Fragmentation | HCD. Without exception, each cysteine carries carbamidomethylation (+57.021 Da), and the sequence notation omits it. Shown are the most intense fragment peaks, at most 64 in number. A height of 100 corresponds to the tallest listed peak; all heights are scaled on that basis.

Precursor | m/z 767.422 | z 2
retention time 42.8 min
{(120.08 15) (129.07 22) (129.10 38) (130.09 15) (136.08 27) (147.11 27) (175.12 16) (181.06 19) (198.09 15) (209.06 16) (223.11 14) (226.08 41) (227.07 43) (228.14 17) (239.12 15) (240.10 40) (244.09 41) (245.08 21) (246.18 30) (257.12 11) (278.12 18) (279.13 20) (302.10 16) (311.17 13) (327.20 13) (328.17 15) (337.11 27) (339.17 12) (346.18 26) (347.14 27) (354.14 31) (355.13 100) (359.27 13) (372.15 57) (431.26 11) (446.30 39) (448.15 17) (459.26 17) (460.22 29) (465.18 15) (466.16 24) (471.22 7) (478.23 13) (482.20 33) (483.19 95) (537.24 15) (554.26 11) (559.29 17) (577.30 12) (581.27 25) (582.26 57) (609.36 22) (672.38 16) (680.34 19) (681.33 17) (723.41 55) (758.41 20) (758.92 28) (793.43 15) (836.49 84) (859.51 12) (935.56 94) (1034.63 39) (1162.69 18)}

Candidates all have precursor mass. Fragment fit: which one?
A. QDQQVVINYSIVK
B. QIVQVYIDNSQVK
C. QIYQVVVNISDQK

Option A. Matching the b and y ions to the spectrum gives 12 for A, 2 for B and 1 for C.

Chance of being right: 99%
Ion assignments:
y(1) 147.11
y(2) 246.18
y(3) 359.27
y(4) 446.30
y(5) 609.36
y(6) 723.41
y(7) 836.49
y(8) 935.56
y(9) 1034.63
y(10) 1162.69
b(2) 244.09
b(3) 372.15
y(1)-H2O 129.10
y(1)-NH3 130.09
b(2)-H2O 226.08
b(2)-NH3 227.07
b(3)-H2O 354.14
b(3)-NH3 355.13
b(4)-H2O 482.20
b(4)-NH3 483.19
b(5)-H2O 581.27
b(5)-NH3 582.26
b(6)-H2O 680.34
b(7)-H2O 793.43
prec-H2O^2 758.41
prec-NH3^2 758.92
int(QV) 228.14
int(QQ) 257.12
int(NY) 278.12
int(QVV) 327.20
int(DQQV) 471.22
int(INYS) 478.23
immonium Y 136.08